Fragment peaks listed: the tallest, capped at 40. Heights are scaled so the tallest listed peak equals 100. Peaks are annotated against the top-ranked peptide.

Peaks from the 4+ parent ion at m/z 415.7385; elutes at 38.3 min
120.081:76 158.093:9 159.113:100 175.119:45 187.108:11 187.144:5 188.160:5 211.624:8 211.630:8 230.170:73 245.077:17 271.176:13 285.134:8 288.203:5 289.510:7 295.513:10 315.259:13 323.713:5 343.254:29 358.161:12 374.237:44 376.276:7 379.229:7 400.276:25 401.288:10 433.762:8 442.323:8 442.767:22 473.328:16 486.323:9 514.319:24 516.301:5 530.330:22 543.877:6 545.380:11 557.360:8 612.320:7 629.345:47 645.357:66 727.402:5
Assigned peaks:
mz,ion
120.08,imm F
158.09,y1-NH3+
175.12,y1+
230.17,whole tag
285.13,internal FH
295.51,y5+++
315.26,a1+
323.71,y3++
343.25,b1+
374.24,y4++
400.28,b2+
433.76,y5-H2O++
442.77,y5++
486.32,a3+
514.32,b3+
516.30,y6++
612.32,b4-NH3+
629.35,b4+
Candidate sequences: {"(+229.16)-LGNDFHTNK(+229.16)R": "99%"}
Mods: a TMT 6/10/11-plex tag on the N-terminus and a TMT 6/10/11-plex tag on K9; Backbone bonds with an ion: 8 of 9; Taxon: Mus musculus; Observed mass: 1658.925 Da; Residues whose order the peaks leave open: N8-K9

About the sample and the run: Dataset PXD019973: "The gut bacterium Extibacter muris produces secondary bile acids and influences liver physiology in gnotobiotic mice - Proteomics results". The sample analysed here came from Mus musculus. Sample details: material: liver. Protein digestion was performed with trypsin. The instrument used was Q Exactive HF.